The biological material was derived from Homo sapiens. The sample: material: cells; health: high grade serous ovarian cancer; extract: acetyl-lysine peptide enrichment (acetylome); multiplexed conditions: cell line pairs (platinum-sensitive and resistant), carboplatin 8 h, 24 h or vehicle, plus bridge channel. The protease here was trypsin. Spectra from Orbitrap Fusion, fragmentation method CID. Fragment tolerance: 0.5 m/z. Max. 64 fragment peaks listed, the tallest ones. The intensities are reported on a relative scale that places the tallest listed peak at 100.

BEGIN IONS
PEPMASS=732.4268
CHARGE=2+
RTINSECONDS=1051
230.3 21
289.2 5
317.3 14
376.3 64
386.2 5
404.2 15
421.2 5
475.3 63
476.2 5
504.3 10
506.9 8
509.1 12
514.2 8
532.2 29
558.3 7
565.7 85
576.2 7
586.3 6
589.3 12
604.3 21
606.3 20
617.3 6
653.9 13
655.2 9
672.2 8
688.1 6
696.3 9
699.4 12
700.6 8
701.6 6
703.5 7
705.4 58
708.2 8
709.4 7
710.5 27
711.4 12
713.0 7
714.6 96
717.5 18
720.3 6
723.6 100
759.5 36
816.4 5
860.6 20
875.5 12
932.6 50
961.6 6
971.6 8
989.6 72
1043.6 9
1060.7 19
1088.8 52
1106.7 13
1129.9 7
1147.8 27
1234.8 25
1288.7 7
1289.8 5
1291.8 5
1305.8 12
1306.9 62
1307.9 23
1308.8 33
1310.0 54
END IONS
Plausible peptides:
- [TMT6plex]-SSQGK[Acetyl]TEVK[TMT6plex] | 99%
Chemical formula: C57[13C]8H112N14[15N]2O21; Theoretical neutral mass: 1462.8397 Da; Bond coverage: 8 of 8; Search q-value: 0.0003; Taxon: Homo sapiens; Observed mass: 1462.839 Da; Order taken from the database: none
What each peak is:
mz,ion
289.2,a_1
317.3,b_1
376.3,y_1 or a_2
386.2,b_2-H2O
404.2,b_2
475.3,y_2
476.2,y_2+i
504.3,a_3
514.2,b_3-H2O
532.2,b_3
586.3,y_3-H2O
589.3,b_4
604.3,y_3
705.4,y_4
723.6,prec-H2O^2
759.5,b_5
860.6,b_6
875.5,y_5
932.6,y_6
961.6,a_7
971.6,b_7-H2O
989.6,b_7
1043.6,y_7-NH3
1060.7,y_7
1088.8,b_8
1129.9,y_8-H2O
1147.8,y_8